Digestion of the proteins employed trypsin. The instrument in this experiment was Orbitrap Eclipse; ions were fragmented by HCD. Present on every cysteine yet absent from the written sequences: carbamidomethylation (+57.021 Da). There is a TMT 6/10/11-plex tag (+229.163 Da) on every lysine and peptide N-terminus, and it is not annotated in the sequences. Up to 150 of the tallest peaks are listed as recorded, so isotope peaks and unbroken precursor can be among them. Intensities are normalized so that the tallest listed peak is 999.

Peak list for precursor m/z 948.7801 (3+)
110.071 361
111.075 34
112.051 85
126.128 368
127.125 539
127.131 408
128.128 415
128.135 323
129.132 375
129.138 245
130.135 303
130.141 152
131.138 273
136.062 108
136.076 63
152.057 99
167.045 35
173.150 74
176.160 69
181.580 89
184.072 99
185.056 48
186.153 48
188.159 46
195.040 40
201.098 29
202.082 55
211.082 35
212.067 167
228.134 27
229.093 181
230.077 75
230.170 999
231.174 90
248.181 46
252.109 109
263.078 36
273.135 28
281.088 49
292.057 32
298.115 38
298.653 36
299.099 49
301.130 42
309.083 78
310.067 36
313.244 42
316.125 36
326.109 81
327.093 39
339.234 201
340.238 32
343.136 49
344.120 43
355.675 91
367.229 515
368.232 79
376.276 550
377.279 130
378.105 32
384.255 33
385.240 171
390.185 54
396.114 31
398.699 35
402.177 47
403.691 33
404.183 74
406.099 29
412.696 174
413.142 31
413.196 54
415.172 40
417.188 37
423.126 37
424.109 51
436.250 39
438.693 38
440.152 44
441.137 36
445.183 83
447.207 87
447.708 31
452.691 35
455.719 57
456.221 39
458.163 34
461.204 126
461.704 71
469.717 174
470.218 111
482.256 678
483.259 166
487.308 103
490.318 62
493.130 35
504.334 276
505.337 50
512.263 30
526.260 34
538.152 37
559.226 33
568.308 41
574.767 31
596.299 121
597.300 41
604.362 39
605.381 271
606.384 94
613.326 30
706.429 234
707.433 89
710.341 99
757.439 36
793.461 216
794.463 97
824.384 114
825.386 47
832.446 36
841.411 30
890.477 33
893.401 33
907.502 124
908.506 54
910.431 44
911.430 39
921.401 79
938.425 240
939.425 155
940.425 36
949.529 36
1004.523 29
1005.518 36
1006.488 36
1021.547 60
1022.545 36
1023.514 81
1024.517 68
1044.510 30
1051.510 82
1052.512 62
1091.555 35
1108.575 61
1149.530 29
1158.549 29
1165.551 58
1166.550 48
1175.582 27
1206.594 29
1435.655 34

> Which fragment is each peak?
230.17: cleaved tag
482.26: b2
376.28: y1
127.13: tag reporter
367.23: b1
128.13: tag reporter
127.13: tag reporter
129.13: tag reporter
126.13: tag reporter
110.07: Imm-H
128.14: tag reporter
130.14: tag reporter
504.33: y2
131.14: tag reporter
605.38: y3
129.14: tag reporter
938.43: b6
706.43: y4
793.46: y5
339.23: a1
229.09: internal-NN
412.70: b5++
469.72: b6++
483.26: b2 13C
939.43: b6 13C
130.14: tag reporter
377.28: y1 13C
461.20: b6-NH3++
907.50: y6
596.30: b3
824.38: b5
470.22: b6++ 13C
487.31: y2-NH3
184.07: internal-NS-H2O
710.34: b4
794.46: y5 13C
606.38: y3 13C
355.68: b4++
231.17: cleaved tag 13C
707.43: y4 13C
1051.51: b7
1023.51: a7
921.40: b6-NH3
368.23: b1 13C
230.08: internal-N(+0.98)N
404.18: b5-NH3++
461.70: b6-NH3++ 13C
1024.52: a7 13C
1052.51: b7 13C
1108.58: y8
1021.55: y7
1165.55: b8
202.08: internal-NS
413.20: b5++ 13C
908.51: y6 13C
505.34: y2 13C
343.14: internal-NNN
1166.55: b8 13C
825.39: b5 13C
910.43: a6
344.12: internal-N(+0.98)NN
597.30: b3 13C
568.31: a3
911.43: a6 13C
456.22: internal-NNNI
298.12: internal-NNS-H2O
298.65: b3++
940.43: b6 13C2
1022.55: y7 13C
1005.52: y7-NH3 13C
316.13: internal-NNS
1091.56: y8-NH3
526.26: b7++
458.16: internal-N(+0.98)NNN
111.08: Imm-H 13C
890.48: y6-NH3
403.69: b5-H2O++
340.24: a1 13C
574.77: b8-NH3++
201.10: internal-NN-CO
1004.52: y7-NH3
228.13: internal-NI

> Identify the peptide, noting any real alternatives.
HN(+0.98)NNNNINNNDNNSNNSTTQK [0.85]; HNN(+0.98)NNNINNNDNNSNNSTTQK [0.10]

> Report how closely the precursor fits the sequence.
Error 0.0 ppm vs. calculated m/z 948.7801.

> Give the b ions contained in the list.
b1, b2, b3, b4, b5, b6, b7 and b8.

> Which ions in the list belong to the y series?
y1, y2, y3, y4, y5, y6, y7 and y8.

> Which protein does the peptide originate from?
Uncharacterized protein (PF3D7_0704300, A0A143ZVW7), residues 1157 to 1177.